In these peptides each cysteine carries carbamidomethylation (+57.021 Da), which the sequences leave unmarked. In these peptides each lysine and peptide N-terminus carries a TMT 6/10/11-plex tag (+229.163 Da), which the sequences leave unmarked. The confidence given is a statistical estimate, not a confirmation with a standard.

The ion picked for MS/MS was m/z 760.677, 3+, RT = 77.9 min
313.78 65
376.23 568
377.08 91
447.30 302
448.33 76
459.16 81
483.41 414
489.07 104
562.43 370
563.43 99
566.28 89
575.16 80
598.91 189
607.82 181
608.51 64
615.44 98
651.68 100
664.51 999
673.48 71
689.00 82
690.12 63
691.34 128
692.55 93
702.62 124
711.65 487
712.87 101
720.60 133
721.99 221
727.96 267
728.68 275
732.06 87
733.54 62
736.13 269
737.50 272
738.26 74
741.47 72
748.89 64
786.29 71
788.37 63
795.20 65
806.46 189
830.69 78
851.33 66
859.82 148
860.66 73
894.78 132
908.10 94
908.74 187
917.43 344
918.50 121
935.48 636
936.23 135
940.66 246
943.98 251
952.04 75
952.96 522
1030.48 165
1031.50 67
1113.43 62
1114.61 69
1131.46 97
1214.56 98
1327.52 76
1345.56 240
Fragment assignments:
376.23,y1
377.08,y1 isotope
447.30,y2
448.33,y2 isotope
562.43,y3
563.43,y3 isotope
566.28,b8 2+ or y8-H2O 2+
575.16,y8 2+
607.82,b9-H2O 2+
664.51,b10-H2O 2+
689.00,b11-H3PO4 2+
691.34,y4
733.54,y11 2+
786.29,b12-H2O 2+
788.37,y5-H2O
806.46,y5
859.82,b13 2+
917.43,b14 2+
935.48,y6
943.98,b15-H2O 2+
952.96,b15 2+
1030.48,b7
1113.43,b8-H2O
1131.46,b8
1214.56,b9-H2O
1327.52,b10-H2O
1345.56,b10
Proposed peptide: ES[Phospho]SDSTNTTIEDEDAK (prob. 80%) / ESS[Phospho]DSTNTTIEDEDAK (prob. 10%) / ESSDS[Phospho]TNTTIEDEDAK (prob. 5%)
Too few site-determining ions to place the modification firmly.
From protein: Calcium/calmodulin-dependent protein kinase type II subunit beta (Camk2b, P28652)
Location: 393-408
Observed mass: 2279.009 Da

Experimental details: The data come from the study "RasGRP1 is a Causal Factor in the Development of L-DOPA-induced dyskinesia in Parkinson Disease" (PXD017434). The sample was sourced from Mus musculus. Sample details: material: striatum; treatment: L-DOPA; extract: phosphopeptide enrichment (Fe-NTA). Digestion was done with trypsin. MS instrument: Orbitrap Fusion | fragmentation: CID. MS2 resolution: low (0.5 m/z tolerance).